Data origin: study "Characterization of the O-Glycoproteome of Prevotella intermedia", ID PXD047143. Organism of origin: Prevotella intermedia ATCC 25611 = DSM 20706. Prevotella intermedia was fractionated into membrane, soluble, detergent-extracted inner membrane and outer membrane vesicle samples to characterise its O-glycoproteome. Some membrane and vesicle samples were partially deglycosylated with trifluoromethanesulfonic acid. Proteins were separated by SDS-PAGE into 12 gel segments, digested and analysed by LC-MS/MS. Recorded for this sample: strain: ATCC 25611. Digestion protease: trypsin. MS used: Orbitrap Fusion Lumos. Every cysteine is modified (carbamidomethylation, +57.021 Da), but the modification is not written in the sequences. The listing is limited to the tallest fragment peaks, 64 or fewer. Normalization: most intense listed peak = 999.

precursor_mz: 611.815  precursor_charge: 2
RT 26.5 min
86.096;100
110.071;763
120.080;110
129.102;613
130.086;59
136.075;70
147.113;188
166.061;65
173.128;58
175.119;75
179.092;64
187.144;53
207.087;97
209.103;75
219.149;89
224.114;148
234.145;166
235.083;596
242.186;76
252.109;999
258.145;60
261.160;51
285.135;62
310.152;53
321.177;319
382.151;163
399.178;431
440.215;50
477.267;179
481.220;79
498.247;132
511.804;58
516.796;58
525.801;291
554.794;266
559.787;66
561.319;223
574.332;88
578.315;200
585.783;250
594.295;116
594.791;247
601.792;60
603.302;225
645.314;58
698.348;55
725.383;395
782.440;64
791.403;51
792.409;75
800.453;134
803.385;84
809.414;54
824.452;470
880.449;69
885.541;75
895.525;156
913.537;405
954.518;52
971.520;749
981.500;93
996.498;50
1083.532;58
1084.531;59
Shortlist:
1) NHFVFTGVSSK 0.99
Elemental formula: C56H83N15O16
Monoisotopic mass: 1221.6142 Da
Intensity explained: 66%
Bonds covered: 10 of 10
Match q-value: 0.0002
Precursor neutral mass: 1221.615 Da
Peak assignments:
* 110.071 = Imm-H
* 120.080 = Imm-F
* 129.102 = y1-18
* 130.086 = y1-17
* 147.113 = y1
* 224.114 = a2
* 234.145 = y2
* 235.083 = b2-17
* 252.109 = b2
* 258.145 = int(TGV)
* 285.135 = int(HF)
* 321.177 = y3
* 382.151 = b3-17
* 399.178 = b3
* 477.267 = y5
* 481.220 = b4-17
* 498.247 = b4
* 554.794 = y10^2+
* 578.315 = y6
* 603.302 = prec-17^2+
* 645.314 = b5
* 725.383 = y7
* 803.385 = b7
* 824.452 = y8
* 971.520 = y9